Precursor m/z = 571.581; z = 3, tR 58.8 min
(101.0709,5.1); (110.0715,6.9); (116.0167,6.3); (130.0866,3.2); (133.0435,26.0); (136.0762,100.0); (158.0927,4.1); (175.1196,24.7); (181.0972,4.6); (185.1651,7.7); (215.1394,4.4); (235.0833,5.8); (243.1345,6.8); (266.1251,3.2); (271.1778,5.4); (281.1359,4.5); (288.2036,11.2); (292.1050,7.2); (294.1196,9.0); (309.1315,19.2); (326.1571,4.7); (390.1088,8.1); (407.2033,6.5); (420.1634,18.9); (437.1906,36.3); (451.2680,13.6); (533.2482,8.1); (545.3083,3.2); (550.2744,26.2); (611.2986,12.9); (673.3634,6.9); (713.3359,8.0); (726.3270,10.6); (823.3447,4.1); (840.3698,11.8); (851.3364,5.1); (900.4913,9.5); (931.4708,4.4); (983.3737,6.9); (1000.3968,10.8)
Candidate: [Carbamidomethyl]-NHQLYC[Carbamidomethyl]NDC[Carbamidomethyl]YLR [65%] or NH[Carbamidomethyl]QLYC[Carbamidomethyl]NDC[Carbamidomethyl]YLR [10%]
Observed mass: 1711.721 Da
Fragment assignments (top candidate):
175.1196: y1
288.2036: y2
451.2680: y3
611.2986: y4
726.3270: y5
840.3698: y6
1000.3968: y7
309.1315: b2
437.1906: b3
550.2744: b4
713.3359: b5
158.0927: y1-NH3
271.1778: y2-NH3
823.3447: y6-NH3
983.3737: y7-NH3
292.1050: b2-NH3
420.1634: b3-NH3
533.2482: b4-NH3
281.1359: a2
266.1251: int(HQ)
390.1088: int(C[Carbamidomethyl]ND)
101.0709: Imm-Q
110.0715: Imm-H
133.0435: Imm-C(cam)
136.0762: Imm-Y

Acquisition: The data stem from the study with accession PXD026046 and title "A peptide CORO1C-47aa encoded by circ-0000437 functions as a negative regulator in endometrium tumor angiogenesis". Species sampled: Homo sapiens. Anti-HA or IgG immunoprecipitates digested to peptides; Easy-nLC 1000 C18 nanoLC, 195 min acetonitrile gradient; LTQ Orbitrap Elite positive mode, data-dependent top-10 HCD MS/MS. Sample conditions: strain: Ishikawa; material: cells; treatment: anti-HA immunoprecipitation. The protease used was trypsin. The mass spectrometer used was LTQ Orbitrap Elite, with HCD as the fragmentation method.